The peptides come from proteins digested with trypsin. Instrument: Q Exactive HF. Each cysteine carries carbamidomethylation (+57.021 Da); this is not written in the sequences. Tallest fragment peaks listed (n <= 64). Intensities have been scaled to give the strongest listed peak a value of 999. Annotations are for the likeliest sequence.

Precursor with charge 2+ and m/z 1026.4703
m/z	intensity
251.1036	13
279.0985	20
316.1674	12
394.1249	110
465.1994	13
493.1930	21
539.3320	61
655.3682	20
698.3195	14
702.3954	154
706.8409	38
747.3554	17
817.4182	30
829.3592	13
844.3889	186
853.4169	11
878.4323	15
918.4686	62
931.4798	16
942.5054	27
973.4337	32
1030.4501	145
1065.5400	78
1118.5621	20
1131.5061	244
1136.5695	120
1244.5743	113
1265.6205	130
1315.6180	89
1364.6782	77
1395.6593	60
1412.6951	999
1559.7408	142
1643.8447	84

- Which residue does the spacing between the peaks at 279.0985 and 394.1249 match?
  The peaks are 115.0264 apart, matching aspartate (D) with residue mass 115.0269.

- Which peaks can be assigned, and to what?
  844.39 is y6+, 973.43 is y7+, 1030.45 is y8+, 1131.51 is y9+, 1244.57 is y10+, 1315.62 is y11+, 1412.70 is y12+, 706.84 is y12++, 1559.74 is y13+, 279.10 is b2+, 394.12 is b3+, 493.19 is b4+, 465.20 is y3-NH3+, 1395.66 is y12-NH3+, 698.32 is y12-NH3++, 878.43 is y15-H2O++, 251.10 is a2+, 316.17 is int. FPA

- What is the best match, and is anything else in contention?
  1. DYDVFPAITGEPHQFCR (confident)